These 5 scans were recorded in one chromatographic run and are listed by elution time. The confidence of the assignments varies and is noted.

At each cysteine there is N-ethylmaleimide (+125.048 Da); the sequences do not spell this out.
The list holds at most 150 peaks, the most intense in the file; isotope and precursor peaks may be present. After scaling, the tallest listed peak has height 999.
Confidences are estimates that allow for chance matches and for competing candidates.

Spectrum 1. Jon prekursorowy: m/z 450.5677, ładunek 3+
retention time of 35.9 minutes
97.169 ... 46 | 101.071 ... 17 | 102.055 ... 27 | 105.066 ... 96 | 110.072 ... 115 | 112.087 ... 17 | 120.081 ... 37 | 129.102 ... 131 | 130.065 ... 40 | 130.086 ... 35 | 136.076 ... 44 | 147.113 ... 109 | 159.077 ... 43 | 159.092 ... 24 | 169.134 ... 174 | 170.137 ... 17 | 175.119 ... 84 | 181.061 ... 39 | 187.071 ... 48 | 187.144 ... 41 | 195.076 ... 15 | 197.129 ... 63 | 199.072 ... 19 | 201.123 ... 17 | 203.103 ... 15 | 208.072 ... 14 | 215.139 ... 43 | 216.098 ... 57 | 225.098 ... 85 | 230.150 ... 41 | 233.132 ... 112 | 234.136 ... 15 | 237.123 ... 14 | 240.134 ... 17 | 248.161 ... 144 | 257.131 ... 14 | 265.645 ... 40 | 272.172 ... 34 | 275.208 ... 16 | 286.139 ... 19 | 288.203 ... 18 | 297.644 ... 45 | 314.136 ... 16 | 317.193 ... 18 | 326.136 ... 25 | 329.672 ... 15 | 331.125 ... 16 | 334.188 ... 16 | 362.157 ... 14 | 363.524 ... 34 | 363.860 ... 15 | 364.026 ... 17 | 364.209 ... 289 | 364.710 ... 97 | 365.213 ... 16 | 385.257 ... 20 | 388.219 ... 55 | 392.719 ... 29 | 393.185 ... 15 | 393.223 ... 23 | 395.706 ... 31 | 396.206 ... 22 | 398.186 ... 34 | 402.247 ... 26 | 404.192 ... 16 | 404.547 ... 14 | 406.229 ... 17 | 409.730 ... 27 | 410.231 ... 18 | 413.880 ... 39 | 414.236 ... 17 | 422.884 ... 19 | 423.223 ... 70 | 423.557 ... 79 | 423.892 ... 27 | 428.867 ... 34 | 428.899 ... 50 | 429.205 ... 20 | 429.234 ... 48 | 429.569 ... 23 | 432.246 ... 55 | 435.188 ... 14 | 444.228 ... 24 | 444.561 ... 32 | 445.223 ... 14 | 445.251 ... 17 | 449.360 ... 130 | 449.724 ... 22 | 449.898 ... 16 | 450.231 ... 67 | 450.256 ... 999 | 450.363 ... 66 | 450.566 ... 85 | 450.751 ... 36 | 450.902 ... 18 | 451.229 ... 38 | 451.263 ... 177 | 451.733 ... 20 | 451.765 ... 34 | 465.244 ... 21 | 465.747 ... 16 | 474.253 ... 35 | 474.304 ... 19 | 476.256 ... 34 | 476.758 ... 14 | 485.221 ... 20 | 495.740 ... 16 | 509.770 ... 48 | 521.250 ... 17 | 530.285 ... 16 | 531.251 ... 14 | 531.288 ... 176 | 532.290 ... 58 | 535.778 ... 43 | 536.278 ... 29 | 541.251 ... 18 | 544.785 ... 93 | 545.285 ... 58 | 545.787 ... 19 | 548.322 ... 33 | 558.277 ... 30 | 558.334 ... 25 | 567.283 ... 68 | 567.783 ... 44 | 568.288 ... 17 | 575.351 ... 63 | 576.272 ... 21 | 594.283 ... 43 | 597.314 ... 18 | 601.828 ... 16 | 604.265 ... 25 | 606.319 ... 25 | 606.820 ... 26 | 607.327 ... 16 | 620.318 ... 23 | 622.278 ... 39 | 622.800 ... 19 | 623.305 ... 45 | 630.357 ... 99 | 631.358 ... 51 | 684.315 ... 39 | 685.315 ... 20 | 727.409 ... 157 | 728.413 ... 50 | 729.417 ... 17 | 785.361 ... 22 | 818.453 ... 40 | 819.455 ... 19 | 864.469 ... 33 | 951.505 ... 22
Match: none found

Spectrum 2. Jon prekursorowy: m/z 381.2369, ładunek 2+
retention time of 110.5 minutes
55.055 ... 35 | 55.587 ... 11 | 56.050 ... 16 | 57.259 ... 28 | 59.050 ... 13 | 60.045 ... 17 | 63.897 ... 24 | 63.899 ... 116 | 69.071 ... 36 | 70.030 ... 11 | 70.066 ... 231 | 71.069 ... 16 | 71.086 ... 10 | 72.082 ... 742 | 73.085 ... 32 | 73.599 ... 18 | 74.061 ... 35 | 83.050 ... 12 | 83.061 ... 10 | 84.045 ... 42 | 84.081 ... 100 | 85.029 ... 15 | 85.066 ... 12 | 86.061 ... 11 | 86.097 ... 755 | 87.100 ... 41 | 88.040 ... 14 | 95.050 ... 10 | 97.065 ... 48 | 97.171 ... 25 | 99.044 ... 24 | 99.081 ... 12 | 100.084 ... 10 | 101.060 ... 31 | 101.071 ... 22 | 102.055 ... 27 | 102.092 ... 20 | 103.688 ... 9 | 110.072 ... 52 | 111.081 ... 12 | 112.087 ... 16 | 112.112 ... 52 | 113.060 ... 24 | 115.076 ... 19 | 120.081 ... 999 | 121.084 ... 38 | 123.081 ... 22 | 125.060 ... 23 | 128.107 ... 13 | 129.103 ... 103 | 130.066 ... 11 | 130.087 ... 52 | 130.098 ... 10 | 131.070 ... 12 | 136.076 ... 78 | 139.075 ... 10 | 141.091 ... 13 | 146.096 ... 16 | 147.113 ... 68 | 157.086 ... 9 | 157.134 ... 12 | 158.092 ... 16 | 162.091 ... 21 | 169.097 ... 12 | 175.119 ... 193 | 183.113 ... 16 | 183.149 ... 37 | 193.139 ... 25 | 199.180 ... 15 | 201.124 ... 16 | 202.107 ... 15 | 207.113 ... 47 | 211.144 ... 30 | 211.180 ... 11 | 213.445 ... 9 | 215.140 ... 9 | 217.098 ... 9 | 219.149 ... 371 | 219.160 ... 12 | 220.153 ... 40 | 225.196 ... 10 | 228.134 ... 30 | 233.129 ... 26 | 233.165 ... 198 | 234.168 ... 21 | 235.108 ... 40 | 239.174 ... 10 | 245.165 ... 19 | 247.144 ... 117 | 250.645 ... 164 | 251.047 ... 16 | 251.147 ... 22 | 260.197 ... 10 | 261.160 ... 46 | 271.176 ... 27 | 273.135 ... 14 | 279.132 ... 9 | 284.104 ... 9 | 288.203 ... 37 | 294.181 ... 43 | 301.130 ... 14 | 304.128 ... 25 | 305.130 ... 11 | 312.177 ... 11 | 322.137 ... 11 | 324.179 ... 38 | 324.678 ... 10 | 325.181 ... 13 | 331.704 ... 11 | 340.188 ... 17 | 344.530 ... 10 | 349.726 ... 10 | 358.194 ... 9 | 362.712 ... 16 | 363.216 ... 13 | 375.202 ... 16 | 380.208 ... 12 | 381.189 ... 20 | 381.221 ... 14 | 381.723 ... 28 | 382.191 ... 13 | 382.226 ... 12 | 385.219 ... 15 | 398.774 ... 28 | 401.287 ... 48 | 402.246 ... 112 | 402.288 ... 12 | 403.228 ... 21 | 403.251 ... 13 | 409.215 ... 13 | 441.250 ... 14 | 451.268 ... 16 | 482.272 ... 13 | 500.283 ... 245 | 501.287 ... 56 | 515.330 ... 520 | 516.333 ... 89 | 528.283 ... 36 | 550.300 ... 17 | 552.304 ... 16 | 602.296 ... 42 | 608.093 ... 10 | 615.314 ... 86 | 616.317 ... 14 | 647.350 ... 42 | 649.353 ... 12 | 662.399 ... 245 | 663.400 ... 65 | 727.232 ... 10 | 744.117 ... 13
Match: VFLGGLR - 0.65
Assigned peaks: y1 = 175.119; y2 = 288.203; y4 = 402.246; y5 = 515.330; y6 = 662.399; y6 2+ = 331.704; b2 = 247.144; y1-NH3 = 158.092; y2-NH3 = 271.176; y4-NH3 = 385.219; a2 = 219.149; int(LGG) = 228.134; int(FL-CO) = 233.165; int(FL) = 261.160; int(FLGG) = 375.202; V immonium = 72.082; L/I immonium = 86.097; R-NH3 immonium = 112.087; F immonium = 120.081; V immonium isotope = 73.085; L/I immonium isotope = 87.100; F immonium isotope = 121.084; a2 isotope = 220.153; int(FL-CO) isotope = 234.168; y4 isotope = 403.251; y5 isotope = 516.333; y6 isotope = 663.400

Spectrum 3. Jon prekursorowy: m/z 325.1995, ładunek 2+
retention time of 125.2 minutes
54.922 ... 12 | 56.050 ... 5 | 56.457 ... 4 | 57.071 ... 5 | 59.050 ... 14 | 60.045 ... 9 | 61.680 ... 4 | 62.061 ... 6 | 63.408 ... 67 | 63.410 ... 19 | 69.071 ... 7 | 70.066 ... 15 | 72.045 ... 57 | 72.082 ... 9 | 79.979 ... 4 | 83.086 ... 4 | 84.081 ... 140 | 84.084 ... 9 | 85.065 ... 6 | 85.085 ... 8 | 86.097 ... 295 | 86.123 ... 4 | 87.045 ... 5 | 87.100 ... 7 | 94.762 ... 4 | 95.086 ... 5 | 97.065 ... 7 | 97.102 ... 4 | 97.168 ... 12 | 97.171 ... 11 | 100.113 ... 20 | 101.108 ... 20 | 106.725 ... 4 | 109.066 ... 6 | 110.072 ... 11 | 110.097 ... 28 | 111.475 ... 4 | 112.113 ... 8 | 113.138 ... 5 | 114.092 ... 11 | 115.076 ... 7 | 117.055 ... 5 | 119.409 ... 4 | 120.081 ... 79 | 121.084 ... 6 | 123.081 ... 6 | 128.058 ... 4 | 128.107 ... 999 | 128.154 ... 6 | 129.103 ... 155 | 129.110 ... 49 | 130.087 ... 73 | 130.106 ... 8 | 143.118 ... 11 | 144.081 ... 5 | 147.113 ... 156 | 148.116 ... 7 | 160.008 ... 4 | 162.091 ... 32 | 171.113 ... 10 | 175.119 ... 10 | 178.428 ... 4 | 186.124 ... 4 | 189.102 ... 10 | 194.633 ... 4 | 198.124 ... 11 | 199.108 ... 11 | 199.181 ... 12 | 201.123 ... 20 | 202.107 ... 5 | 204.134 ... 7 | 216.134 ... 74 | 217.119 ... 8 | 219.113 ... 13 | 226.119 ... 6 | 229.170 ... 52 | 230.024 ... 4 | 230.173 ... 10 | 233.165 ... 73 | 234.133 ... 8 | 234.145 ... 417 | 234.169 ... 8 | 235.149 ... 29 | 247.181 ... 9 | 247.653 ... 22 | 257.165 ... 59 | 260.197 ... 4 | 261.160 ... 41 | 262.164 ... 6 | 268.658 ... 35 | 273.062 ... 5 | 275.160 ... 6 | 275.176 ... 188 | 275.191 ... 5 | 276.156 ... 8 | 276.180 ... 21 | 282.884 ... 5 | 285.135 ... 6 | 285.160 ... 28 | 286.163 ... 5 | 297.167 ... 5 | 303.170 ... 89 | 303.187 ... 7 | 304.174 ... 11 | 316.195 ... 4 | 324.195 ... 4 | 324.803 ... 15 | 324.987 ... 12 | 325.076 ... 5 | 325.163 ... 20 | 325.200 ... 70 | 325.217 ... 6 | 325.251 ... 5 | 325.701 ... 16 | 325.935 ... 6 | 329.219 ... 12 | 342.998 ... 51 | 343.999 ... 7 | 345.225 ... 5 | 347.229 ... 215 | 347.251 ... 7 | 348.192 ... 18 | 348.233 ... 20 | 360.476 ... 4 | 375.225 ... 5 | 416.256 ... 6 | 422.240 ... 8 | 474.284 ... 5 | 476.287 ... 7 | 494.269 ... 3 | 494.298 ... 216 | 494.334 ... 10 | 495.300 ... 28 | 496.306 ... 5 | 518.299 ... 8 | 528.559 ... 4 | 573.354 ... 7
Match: unknown

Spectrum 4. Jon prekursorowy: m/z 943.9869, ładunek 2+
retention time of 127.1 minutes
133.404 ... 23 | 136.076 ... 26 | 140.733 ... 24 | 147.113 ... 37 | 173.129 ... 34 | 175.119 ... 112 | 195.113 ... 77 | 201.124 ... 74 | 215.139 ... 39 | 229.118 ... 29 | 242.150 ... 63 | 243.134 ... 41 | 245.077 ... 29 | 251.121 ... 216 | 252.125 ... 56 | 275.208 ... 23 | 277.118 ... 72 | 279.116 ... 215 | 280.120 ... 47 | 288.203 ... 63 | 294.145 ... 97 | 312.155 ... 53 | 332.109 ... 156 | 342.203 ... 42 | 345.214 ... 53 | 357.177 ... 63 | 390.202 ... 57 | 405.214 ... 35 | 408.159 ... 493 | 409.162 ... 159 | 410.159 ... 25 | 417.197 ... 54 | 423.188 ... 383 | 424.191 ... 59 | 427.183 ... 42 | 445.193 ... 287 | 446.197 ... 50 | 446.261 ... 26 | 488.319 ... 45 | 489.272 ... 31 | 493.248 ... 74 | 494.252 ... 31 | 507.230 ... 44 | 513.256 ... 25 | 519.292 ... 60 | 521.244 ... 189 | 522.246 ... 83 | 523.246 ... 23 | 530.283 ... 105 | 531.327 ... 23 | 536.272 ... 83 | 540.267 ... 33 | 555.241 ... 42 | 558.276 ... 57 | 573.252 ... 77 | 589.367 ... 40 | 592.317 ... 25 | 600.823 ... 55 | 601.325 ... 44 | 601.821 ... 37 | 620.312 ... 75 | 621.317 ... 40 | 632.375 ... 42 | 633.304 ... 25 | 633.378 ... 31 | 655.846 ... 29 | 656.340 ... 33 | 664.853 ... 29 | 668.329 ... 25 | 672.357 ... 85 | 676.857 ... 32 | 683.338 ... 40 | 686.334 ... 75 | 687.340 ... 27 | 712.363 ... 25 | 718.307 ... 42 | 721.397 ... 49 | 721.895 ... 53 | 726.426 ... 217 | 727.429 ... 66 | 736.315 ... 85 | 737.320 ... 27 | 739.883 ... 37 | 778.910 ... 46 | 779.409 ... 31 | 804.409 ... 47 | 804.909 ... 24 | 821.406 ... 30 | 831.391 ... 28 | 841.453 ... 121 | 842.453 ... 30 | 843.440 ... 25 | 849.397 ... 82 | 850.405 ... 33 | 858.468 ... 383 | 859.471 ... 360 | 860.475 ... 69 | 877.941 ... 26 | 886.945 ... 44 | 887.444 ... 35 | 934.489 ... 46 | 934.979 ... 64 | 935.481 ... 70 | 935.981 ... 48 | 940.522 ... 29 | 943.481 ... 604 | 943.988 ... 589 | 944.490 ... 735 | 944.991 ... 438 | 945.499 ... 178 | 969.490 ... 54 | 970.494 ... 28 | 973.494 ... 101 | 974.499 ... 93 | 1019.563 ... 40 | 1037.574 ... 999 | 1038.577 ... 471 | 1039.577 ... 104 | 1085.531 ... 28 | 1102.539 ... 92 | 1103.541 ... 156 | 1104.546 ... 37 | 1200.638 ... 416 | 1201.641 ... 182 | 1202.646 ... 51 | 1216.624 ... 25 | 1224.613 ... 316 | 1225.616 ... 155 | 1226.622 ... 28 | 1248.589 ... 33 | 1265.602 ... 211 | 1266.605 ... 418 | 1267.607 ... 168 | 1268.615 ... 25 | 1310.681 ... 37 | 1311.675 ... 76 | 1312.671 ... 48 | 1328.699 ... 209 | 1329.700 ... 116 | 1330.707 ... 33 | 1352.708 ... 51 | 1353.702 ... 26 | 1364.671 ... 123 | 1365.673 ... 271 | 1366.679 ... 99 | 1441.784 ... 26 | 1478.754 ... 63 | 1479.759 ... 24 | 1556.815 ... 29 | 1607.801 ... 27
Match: not identified

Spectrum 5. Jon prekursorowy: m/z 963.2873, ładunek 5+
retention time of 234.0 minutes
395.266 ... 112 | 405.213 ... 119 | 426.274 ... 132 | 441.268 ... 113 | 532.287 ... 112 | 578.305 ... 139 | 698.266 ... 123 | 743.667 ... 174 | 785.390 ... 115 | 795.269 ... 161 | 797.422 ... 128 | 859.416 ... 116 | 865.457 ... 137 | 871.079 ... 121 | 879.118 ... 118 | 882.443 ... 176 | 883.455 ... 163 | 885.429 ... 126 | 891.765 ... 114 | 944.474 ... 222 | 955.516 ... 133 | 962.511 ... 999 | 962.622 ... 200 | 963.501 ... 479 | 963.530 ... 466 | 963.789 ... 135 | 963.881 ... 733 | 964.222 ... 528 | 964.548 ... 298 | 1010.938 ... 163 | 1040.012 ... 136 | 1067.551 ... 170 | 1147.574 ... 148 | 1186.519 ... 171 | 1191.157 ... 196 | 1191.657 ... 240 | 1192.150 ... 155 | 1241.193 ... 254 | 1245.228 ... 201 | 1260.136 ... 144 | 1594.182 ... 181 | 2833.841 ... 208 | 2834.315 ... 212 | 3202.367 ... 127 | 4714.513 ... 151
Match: unassigned

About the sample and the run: The sample comes from Drosophila melanogaster. Sample conditions: strain: S2R+; material: cells; genotype: control knockdown (lacZ dsRNA). Cleaved with trypsin. Instrument: Q Exactive Plus, HCD.